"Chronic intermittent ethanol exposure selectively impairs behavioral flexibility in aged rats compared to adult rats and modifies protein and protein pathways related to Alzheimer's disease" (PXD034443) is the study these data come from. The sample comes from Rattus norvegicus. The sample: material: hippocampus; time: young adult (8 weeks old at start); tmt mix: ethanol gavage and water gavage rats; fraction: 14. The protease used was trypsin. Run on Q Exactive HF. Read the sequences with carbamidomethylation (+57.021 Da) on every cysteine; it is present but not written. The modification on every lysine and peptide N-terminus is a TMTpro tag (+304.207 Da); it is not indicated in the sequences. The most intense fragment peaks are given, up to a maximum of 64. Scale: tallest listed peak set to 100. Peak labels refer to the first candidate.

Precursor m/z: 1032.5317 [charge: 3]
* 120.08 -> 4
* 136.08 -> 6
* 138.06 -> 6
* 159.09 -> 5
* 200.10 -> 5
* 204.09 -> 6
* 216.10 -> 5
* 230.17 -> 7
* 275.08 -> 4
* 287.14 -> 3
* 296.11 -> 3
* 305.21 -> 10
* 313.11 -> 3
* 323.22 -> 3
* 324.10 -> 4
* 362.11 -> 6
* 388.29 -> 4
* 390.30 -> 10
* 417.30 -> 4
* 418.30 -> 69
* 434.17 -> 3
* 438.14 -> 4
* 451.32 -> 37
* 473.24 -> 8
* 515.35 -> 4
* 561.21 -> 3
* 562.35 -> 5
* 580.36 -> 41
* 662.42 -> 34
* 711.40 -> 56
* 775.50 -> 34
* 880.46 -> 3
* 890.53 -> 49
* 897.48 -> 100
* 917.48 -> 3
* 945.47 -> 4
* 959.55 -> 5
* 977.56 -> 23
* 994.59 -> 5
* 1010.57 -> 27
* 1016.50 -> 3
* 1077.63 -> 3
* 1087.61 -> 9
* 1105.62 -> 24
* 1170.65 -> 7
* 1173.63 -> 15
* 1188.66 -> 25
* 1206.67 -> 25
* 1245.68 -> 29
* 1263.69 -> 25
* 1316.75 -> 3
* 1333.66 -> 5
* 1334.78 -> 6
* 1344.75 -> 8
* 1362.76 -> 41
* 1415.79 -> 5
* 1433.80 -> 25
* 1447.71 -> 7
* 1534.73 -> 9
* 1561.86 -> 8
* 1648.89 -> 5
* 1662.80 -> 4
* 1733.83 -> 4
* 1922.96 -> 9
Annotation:
| m/z | ion |
|---|---|
| 120.08 | immonium F |
| 136.08 | immonium Y |
| 159.09 | immonium W |
| 200.10 | int(AQ) |
| 216.10 | int(SQ) |
| 275.08 | int(NC) |
| 287.14 | int(QTG) |
| 296.11 | int(CY-CO) |
| 305.21 | tag ion |
| 324.10 | int(CY) |
| 362.11 | int(SNC) |
| 390.30 | a1 |
| 418.30 | b1 |
| 438.14 | int(NCY) |
| 451.32 | y1 |
| 473.24 | int(PFLD) |
| 515.35 | b2 |
| 562.35 | y2-H2O |
| 580.36 | y2 |
| 662.42 | b3 |
| 711.40 | y3 |
| 775.50 | b4 |
| 880.46 | y4-NH3 |
| 890.53 | b5 |
| 897.48 | y4 |
| 945.47 | y13 2+ |
| 959.55 | b6-H2O |
| 977.56 | b6 |
| 1010.57 | y5 |
| 1077.63 | a7 |
| 1087.61 | b7-H2O |
| 1105.62 | b7 |
| 1173.63 | y6 |
| 1188.66 | b8-H2O |
| 1206.67 | b8 |
| 1245.68 | b9-H2O |
| 1263.69 | b9 |
| 1333.66 | y7 |
| 1344.75 | b10-H2O |
| 1362.76 | b10 |
| 1415.79 | b11-H2O |
| 1433.80 | b11 |
| 1447.71 | y8 |
| 1534.73 | y9 |
| 1561.86 | b12 |
| 1648.89 | b13 |
| 1662.80 | y10 |
| 1733.83 | y11 |
| 1922.96 | b15 |
Candidate: LPFLDSQTGVAQSNCYIWMEK (prob. 99%)
PTMs: only the fixed ones
Calculated monoisotopic mass: 3094.5753 Da
Precursor mass error: -0.7 ppm
Share of listed intensity explained: 93%
Protein match: Double PHD fingers 2 (Dpf2, A0ABK0LDI8)
Protein positions: 39-59
Protein's organism: Rattus norvegicus
Neutral mass: 3094.573 Da